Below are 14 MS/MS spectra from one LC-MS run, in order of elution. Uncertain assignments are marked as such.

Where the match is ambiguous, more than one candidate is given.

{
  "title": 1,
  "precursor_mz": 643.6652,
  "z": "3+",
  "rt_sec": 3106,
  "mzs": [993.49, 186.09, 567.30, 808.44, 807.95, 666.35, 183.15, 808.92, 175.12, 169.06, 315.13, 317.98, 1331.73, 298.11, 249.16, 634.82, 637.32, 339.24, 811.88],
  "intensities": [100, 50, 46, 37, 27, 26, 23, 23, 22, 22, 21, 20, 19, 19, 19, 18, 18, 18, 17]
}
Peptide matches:
* GQEPSVPLKPEAEPGTHR - fairly confident
Elemental formula: C83H133N25O28
Bond coverage: 7 of 17
Protein match: Apolipoprotein B receptor (Apobr, Q8VBT6)
Order taken from the database: G1-Q2, P4-V6, P7-L8, P10-E13, P14-H17
Explained peaks:
y9: 993.49
b2: 186.09
y5: 567.30
b8: 808.44
y15²⁺: 807.95
y12²⁺: 666.35
y1: 175.12
b2-NH3: 169.06
b3: 315.13
y12: 1331.73
b3-NH3: 298.11
PLK internal: 339.24

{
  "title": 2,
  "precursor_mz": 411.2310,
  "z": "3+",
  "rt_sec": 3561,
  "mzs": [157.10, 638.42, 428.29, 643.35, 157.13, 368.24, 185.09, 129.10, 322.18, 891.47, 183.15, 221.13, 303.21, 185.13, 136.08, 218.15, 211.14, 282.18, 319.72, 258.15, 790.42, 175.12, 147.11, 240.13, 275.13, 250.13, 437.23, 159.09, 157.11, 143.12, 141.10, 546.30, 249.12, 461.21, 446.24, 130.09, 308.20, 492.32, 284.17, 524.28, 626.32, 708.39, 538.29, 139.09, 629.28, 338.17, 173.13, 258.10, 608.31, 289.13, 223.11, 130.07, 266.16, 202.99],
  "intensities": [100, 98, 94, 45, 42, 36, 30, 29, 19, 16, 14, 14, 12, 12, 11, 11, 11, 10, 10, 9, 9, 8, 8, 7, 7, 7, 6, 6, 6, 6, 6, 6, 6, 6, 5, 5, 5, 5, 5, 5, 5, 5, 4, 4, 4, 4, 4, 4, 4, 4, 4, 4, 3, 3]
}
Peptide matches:
* AIGVTFPQDKR - confident
Elemental formula: C55H90N16O16
Bond coverage: 7 of 10
Protein match: Trans-1,2-dihydrobenzene-1,2-diol dehydrogenase (Dhdh, Q9DBB8)
Order taken from the database: A1-I2, G3-V4, Q8-D9
Explained peaks:
y5: 643.35
a2: 157.13
y5²⁺: 322.18
y7: 891.47
y2: 303.21
b2: 185.13
GVT internal: 258.15
y6: 790.42
y1: 175.12
GVT-H2O internal: 240.13
y7-H2O²⁺: 437.23
y4: 546.30
y7²⁺: 446.24
y9²⁺: 524.28
y5-NH3: 626.32

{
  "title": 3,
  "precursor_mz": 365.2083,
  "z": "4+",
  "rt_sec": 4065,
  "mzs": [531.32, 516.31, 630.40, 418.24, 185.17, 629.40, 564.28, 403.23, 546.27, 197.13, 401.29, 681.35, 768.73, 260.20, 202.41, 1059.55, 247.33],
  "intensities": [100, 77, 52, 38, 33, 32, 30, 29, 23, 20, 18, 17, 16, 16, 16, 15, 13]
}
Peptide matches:
* VEHLTTFVLDRK - fairly confident
Elemental formula: C66H108N18O19
Bond coverage: 4 of 11
Protein match: Epidermal growth factor receptor kinase substrate 8 (Eps8, Q08509)
Order taken from the database: V1-T6, D10-K12
Explained peaks:
y4: 531.32
y5: 630.40
y3: 418.24
b6: 681.35

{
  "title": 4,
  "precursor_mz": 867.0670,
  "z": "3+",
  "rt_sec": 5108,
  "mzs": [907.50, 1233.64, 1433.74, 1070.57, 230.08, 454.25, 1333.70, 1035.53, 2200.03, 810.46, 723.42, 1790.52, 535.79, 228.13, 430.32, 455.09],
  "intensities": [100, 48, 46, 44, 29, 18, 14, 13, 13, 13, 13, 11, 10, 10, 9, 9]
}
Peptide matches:
* NDGEDSYGTQVTVYYPSGLSYRK - fairly confident
Elemental formula: C114H167N29O41
Bond coverage: 7 of 22
Order taken from the database: N1-D2, G3-V11, T12-V13, G18-K23
Explained peaks:
y8: 907.50
y10: 1233.64
y12: 1433.74
y9: 1070.57
b2: 230.08
y8²⁺: 454.25
y7: 810.46
y6: 723.42
y9²⁺: 535.79

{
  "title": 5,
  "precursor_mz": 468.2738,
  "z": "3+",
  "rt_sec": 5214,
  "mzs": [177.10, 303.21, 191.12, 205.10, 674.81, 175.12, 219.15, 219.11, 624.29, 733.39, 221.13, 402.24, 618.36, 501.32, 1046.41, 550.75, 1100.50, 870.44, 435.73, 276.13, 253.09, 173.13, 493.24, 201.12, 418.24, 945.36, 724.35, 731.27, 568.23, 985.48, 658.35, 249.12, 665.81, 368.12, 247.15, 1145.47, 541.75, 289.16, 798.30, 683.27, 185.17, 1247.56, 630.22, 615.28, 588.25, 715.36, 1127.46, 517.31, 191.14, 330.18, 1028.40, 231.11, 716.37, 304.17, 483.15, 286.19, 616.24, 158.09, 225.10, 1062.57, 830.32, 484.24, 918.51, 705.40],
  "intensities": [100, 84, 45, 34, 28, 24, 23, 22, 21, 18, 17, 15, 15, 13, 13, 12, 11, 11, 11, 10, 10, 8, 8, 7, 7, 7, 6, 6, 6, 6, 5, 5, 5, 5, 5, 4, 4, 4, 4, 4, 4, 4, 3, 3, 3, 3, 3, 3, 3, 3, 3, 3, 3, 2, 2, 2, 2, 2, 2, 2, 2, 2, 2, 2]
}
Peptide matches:
* VLKEIDGFVLNR - fairly confident
Elemental formula: C64H107N17O18
Bond coverage: 6 of 11
Protein match: Lambda-crystallin homolog (Cryl1, Q99KP3)
Order taken from the database: V1-K3, E4-D6, G7-F8
Explained peaks:
y1: 175.12
y3: 402.24
y4: 501.32
y2: 289.16
a2: 185.17
y1-NH3: 158.09
y9: 1062.57
y6: 705.40

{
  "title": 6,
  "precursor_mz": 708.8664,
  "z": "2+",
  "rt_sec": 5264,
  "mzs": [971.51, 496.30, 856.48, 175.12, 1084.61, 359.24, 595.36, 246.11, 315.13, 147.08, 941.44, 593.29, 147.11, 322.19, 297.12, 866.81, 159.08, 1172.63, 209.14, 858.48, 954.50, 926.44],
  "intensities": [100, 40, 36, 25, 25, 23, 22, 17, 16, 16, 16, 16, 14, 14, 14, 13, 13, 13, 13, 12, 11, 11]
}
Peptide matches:
* TGSSIDNFVHALR - confident
Elemental formula: C61H97N19O20
Bond coverage: 9 of 12
Protein match: ATP-binding cassette sub-family A member 9 (Abca9, Q8K449)
Order taken from the database: T1-G2, N7-F8, A11-L12
Explained peaks:
y8: 971.51
y4: 496.30
y7: 856.48
y1: 175.12
y9: 1084.61
y3: 359.24
y5: 595.36
b3: 246.11
b4-H2O: 315.13
HAL internal: 322.19
b2: 159.08
y8-NH3: 954.50

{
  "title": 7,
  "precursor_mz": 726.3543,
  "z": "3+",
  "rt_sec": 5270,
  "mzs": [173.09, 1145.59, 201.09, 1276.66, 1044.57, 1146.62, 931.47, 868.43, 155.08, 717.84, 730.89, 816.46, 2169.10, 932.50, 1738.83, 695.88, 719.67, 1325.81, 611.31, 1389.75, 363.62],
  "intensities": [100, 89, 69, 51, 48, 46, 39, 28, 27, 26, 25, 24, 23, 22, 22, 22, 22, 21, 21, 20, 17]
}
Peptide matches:
* AEENGSEALMTLDDQANKLK - fairly confident
Elemental formula: C89H149N25O36S
Bond coverage: 7 of 19
Protein match: Disabled homolog 2 (Dab2, P98078)
Order taken from the database: A1-E2, E3-E7, M10-T11, D14-K20
Explained peaks:
a2: 173.09
b2: 201.09
y11: 1276.66
y9: 1044.57
y8: 931.47
y13²⁺: 730.89
y7: 816.46
y12: 1389.75

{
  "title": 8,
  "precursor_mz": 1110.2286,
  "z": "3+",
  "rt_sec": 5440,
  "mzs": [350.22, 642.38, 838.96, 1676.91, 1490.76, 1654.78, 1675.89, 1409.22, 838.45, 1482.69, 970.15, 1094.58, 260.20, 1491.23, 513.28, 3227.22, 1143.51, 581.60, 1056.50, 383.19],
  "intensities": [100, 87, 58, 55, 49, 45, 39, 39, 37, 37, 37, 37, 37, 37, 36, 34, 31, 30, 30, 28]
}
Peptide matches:
* VLHYGDLEESPQGEVPHDSLQDKLPVADIK - tentative
Explained peaks:
b3: 350.22
y6: 642.38
y15²⁺+i: 838.96
y15+i: 1676.91
y15: 1675.89
y15²⁺: 838.45
y2: 260.20
b4: 513.28
b10: 1143.51
b9: 1056.50
GEVP internal: 383.19

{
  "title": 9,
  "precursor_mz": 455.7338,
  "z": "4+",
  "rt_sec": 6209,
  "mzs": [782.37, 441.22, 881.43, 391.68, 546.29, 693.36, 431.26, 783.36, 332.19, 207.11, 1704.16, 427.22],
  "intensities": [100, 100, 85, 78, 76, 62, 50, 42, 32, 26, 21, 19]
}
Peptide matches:
* HRPDFEVFVFDVGQK - fairly confident
Elemental formula: C85H122N22O23
Bond coverage: 6 of 14
Protein match: Di-N-acetylchitobiase (Ctbs, Q8R242)
Order taken from the database: H1-E6, F8-V9, G13-K15
Explained peaks:
b6: 782.37
b7²⁺: 441.22
b7: 881.43
b6²⁺: 391.68
y5: 546.29
y6: 693.36
y4: 431.26
y3: 332.19

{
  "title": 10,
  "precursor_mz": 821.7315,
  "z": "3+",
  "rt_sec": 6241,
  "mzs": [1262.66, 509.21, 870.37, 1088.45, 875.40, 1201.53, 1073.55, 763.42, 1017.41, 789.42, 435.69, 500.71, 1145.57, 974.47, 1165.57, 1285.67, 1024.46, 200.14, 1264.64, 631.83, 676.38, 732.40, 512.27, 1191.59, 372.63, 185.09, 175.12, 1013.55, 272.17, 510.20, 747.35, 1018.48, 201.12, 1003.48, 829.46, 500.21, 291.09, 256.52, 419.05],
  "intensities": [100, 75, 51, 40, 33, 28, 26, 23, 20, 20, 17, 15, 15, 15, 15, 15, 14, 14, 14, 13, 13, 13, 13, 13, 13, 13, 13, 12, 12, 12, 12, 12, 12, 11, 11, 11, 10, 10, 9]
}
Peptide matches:
* HNLFEDNM(ox)ALPSESVSSLTDLK - fairly confident
Elemental formula: C105H167N27O39S
Bond coverage: 7 of 21
Protein match: Protein Niban 1 (Niban1, Q3UW53)
Order taken from the database: H1-F4, E5-N7, P11-V15, S17-K22
Explained peaks:
y12: 1262.66
b8²⁺: 509.21
b7: 870.37
b9: 1088.45
b10: 1201.53
y7: 763.42
b8: 1017.41
b7²⁺: 435.69
y12²⁺: 631.83
y6: 676.38
b4: 512.27
PS internal: 185.09
SL internal: 201.12
b8-H2O²⁺: 500.21

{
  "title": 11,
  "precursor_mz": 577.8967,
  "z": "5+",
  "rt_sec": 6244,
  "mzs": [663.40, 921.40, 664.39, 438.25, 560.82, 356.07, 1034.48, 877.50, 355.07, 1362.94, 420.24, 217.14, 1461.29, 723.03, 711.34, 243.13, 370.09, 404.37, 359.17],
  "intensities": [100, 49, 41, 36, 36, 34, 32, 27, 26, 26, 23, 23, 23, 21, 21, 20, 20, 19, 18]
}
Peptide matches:
* LEERYDDLKEEMTLMLNVPKPGHK - fairly confident
Elemental formula: C126H205N33O40S2
Bond coverage: 6 of 23
Protein match: Unconventional myosin-Va (Myo5a, Q99104)
Order taken from the database: L1-E2, E3-D7, K9-L14, M15-V18, P19-K20, P21-K24
Explained peaks:
y6: 663.40
b7: 921.40
y4: 438.25
y10²⁺: 560.82
b8: 1034.48
y4-H2O: 420.24
b2: 243.13
MLN internal: 359.17

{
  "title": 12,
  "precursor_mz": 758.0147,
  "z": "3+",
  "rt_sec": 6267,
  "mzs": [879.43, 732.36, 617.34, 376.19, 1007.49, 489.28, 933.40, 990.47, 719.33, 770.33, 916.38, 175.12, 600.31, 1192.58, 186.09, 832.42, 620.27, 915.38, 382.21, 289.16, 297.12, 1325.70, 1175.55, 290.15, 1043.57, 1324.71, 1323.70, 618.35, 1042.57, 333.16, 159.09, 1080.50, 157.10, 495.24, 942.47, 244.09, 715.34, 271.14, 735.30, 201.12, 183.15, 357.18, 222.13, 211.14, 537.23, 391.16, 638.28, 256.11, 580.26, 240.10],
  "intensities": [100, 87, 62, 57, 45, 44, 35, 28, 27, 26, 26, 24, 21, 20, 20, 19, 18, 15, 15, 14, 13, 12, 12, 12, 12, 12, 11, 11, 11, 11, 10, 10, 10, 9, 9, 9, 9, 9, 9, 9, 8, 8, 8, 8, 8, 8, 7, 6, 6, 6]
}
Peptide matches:
* GPLNGDTDYFGQQFDQLSNR - confident
Elemental formula: C98H142N28O35
Bond coverage: 12 of 19
Protein match: Disabled homolog 2 (Dab2, P98078)
Order taken from the database: G1-N4, G5-D8, G11-Q12
Explained peaks:
y7: 879.43
y6: 732.36
y5: 617.34
y3: 376.19
y8: 1007.49
y4: 489.28
b9: 933.40
y8-NH3: 990.47
b8: 770.33
b9-NH3: 916.38
y1: 175.12
y5-NH3: 600.31
y10: 1192.58
GQ internal: 186.09
b4: 382.21
y2: 289.16
y10-NH3: 1175.55
FGQ internal: 333.16
y8-H2O²⁺: 495.24
DQ internal: 244.09
y6-NH3: 715.34
LS internal: 201.12
PL-CO internal: 183.15
DQL internal: 357.18
PL internal: 211.14
b6-NH3: 537.23
QFD internal: 391.16
b7-NH3: 638.28
Probably mixed in: GVNWAAFHPTM(ox)PLIVSGADDR, 3+, precursor 757.37. Ions: b2 157.10, b3 271.14, y2 290.15, y6 620.27, y7 719.33, y8 832.42

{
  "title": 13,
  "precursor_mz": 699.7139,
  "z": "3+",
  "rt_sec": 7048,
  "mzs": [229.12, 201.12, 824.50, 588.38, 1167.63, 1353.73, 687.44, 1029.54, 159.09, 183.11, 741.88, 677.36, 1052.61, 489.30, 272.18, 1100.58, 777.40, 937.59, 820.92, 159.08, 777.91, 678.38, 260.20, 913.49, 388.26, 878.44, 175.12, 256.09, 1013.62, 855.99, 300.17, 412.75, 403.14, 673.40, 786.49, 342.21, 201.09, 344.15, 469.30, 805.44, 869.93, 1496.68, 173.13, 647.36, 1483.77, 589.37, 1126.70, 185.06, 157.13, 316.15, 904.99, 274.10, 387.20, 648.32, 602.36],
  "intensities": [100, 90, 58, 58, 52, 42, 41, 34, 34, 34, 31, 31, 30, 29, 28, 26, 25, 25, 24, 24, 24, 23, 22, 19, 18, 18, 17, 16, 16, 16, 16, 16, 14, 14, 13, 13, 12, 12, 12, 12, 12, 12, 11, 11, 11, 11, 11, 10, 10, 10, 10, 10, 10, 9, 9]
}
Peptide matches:
* TGIDTSSTAHLNLISNLLAR - fairly confident
Elemental formula: C89H153N27O31
Bond coverage: 9 of 19
Protein match: Protein DOP1B (Dop1b, Q3UHQ6)
Order taken from the database: T1-G2, S6-H10, N12-L13, S15-A19
Explained peaks:
b2: 159.08
y17²⁺: 913.49
y1: 175.12
y9: 1013.62
y16²⁺: 855.99
y6: 673.40
y7: 786.49
y3-NH3: 342.21
y15²⁺: 805.44
y10: 1126.70
y17-NH3²⁺: 904.99
Probably mixed in: LDLDSAEWDDIHVVTGALK, 3+, precursor 699.69. Ions: b2 229.12, y2 260.20, y4 388.26, y5 489.30, y6 588.38, y7 687.44, y8 824.50, y9 937.59, y10 1052.61, y11 1167.63, y12 1353.73

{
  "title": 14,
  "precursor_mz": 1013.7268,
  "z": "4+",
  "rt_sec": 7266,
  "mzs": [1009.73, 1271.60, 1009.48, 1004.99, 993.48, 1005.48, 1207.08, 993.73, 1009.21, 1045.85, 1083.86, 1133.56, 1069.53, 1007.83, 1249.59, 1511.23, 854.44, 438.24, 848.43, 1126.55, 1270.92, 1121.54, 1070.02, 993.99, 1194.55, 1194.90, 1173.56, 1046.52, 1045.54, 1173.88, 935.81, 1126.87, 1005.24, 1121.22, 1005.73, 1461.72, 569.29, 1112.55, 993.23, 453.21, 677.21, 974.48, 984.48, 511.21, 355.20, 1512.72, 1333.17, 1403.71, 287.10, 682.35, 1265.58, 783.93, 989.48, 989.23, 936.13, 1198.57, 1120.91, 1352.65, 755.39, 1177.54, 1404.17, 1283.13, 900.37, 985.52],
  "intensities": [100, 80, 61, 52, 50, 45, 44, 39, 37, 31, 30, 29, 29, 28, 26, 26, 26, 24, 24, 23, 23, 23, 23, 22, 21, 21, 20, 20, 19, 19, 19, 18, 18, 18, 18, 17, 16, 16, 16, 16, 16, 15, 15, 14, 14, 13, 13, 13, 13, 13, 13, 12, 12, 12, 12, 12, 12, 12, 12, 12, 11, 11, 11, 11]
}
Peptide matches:
* QIGGDGM(ox)QDITDTYKFQEGQEEERLALETALMYGAK - fairly confident
Elemental formula: C173H271N45O63S2
Bond coverage: 15 of 35
Protein match: Coagulation factor XIII A chain (F13a1, Q8BH61)
Order taken from the database: Q1-I2, G3-D5, G6-M7, D9-I10, T11-D12, Y14-K15, G19-E28, T29-A30, Y33-K36
Explained peaks:
parent-NH3⁴⁺+i: 1009.73
parent-NH3⁴⁺: 1009.48
y18²⁺: 1004.99
y21²⁺: 1207.08
parent-H2O⁴⁺: 1009.21
y28³⁺: 1083.86
y20²⁺: 1133.56
y19²⁺: 1069.53
y26³⁺: 1007.83
y26²⁺: 1511.23
y8: 854.44
y4: 438.24
y29³⁺: 1126.55
y34³⁺: 1270.92
y31³⁺: 1194.55
y24³⁺: 935.81
y5: 569.29
b5-H2O: 453.21
b6-NH3: 511.21
GGDG internal: 287.10
y6: 682.35
y21-NH3²⁺: 1198.57
y23²⁺: 1352.65

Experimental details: Organism(s): Mus musculus. Proteolysis: trypsin. The mass spectrometer used was Orbitrap Exploris 480, with HCD as the fragmentation method.